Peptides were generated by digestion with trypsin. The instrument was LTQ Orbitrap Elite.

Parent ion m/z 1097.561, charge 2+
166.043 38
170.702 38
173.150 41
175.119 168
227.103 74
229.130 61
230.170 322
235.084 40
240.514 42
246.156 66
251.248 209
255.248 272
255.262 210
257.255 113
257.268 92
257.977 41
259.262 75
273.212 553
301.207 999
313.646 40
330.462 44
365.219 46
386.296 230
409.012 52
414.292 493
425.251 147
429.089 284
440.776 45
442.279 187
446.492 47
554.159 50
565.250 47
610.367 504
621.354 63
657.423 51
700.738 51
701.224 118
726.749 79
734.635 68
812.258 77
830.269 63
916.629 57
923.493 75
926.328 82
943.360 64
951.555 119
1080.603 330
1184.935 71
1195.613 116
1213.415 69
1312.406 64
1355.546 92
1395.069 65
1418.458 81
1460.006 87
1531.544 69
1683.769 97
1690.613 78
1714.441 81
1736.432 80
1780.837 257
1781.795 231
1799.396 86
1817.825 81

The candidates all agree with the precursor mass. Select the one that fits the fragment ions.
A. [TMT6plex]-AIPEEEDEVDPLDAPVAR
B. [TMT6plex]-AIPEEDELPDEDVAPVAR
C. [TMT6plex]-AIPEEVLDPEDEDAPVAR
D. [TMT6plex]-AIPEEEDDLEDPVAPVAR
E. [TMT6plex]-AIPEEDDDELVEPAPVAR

Choose E, [TMT6plex]-AIPEEDDDELVEPAPVAR. Compare the matched b and y ions: 7 for A, 7 for B, 7 for C, 7 for D and 10 for E.

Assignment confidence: 0.99
Peak identities: 301.21 = b1, 273.21 = a1, 610.37 = y6, 414.29 = b2, 1080.60 = y10, 230.17 = intact tag, 1780.84 = y16, 386.30 = a2, 442.28 = y4, 175.12 = y1, 425.25 = y4-17, 951.56 = y9, 701.22 = internal-PEEDDD, 1683.77 = y15, 227.10 = internal-PE, 246.16 = y2, 229.13 = y2-17, 365.22 = internal-PAPV